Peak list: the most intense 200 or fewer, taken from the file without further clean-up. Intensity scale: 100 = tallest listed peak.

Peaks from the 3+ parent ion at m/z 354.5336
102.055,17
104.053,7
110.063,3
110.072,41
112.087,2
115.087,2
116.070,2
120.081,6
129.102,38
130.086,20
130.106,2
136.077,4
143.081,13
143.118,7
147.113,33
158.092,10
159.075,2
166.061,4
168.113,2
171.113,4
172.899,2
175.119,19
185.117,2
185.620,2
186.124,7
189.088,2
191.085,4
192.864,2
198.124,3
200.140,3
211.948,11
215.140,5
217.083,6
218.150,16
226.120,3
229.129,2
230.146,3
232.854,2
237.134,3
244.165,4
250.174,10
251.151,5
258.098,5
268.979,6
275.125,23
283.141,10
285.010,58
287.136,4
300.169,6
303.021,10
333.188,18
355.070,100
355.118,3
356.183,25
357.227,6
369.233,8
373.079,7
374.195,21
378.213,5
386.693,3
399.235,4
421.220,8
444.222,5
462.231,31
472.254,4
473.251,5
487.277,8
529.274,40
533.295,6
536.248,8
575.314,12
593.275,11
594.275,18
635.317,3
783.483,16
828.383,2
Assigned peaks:
110.07	imm(H)
462.23	y4
356.18	b3-H2O
275.13	b2
374.20	b3
175.12	y1
333.19	y3
102.06	imm(E)
575.31	y5
158.09	y1-NH3
487.28	b4
444.22	y4-H2O
229.13	y2-NH3
112.09	imm(R-NH3)
First choice: HHVLLESAR, probability 99%
Modified residues: none
Monoisotopic mass: 1060.5778 Da
Precursor mass error: +1.1 ppm
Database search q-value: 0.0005
Taxon: Bacillus subtilis
Neutral mass: 1060.579 Da

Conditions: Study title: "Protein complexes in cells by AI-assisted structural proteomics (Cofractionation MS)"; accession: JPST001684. Organism(s): Bacillus subtilis subsp. subtilis str. 168. Sample details: strain: 168. For digestion, trypsin was used. The data come from Q Exactive.